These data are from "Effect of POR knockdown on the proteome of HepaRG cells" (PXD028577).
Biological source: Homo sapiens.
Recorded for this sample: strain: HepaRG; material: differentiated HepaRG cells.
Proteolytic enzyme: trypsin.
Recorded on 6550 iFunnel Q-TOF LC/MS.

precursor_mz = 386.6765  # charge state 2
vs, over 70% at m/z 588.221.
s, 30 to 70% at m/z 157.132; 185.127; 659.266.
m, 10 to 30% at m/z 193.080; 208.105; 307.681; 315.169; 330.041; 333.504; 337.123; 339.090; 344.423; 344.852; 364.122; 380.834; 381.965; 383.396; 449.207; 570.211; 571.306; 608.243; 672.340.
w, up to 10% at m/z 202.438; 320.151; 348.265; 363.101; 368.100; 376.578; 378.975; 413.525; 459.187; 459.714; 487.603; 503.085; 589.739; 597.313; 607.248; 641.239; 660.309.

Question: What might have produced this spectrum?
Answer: LAEEHSS
Match confidence: 99%

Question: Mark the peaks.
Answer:
| m/z | ion |
|---|---|
| 157.13 | a2 |
| 185.13 | b2 |
| 193.08 | y2 |
| 459.19 | y4 |
| 570.21 | y5-18 |
| 588.22 | y5 |
| 641.24 | y6-18 |
| 659.27 | y6 |

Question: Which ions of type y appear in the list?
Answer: y2, y4, y5 and y6.

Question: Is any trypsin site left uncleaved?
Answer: There are none.